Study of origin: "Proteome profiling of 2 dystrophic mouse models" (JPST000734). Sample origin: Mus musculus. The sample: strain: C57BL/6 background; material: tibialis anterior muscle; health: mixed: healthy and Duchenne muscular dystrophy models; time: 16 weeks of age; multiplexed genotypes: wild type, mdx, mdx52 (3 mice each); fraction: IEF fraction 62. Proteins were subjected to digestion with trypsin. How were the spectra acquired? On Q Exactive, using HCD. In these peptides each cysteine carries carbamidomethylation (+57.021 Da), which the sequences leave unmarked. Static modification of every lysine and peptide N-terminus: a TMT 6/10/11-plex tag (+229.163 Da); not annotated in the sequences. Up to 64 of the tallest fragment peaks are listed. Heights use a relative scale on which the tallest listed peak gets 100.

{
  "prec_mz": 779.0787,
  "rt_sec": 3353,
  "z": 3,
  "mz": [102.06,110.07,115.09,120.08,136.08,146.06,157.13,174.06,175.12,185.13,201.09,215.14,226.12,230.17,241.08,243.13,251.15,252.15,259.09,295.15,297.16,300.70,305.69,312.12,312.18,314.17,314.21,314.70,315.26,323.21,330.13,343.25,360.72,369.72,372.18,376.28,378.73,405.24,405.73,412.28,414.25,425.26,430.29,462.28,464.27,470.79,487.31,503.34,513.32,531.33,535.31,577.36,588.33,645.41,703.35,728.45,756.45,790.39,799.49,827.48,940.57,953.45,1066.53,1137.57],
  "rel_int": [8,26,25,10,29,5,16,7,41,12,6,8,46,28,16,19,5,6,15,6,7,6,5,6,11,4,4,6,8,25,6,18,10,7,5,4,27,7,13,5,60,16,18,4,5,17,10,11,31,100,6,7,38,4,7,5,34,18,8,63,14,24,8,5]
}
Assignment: ISTPQALEEALYSDYLHR, 99%
Matched intensity: 73%
Backbone bonds with an ion: 15 of 17
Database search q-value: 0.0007
From protein: Cell growth regulator with RING finger domain protein 1 (Cgrrf1, Q8BMJ7)
Location: 120-137
Species: Mus musculus
Measured neutral mass: 2334.214 Da
Residues whose order the peaks leave open: P4-Q5
Peak identities:
102.06 Imm-E
110.07 Imm-H
136.08 Imm-Y
157.13 internal AL-CO
175.12 y1
185.13 internal AL
201.09 internal EA
215.14 internal LE-CO
226.12 internal PQ
230.17 cleaved tag
241.08 internal EE-H2O
243.13 internal LE
251.15 internal LH
259.09 internal EE
295.15 y2-NH3
297.16 internal PQA
312.12 internal EEA-H2O
312.18 y2
314.17 internal ALE
315.26 a1
330.13 internal EEA
343.25 b1
372.18 internal LEE
412.28 b2-H2O
425.26 y3
430.29 b2
503.34 a3
513.32 b3-H2O
531.33 b3
588.33 y4
703.35 y5
728.45 a5
756.45 b5
790.39 y6
799.49 a6
827.48 b6
940.57 b7
953.45 y7
1066.53 y8
1137.57 y9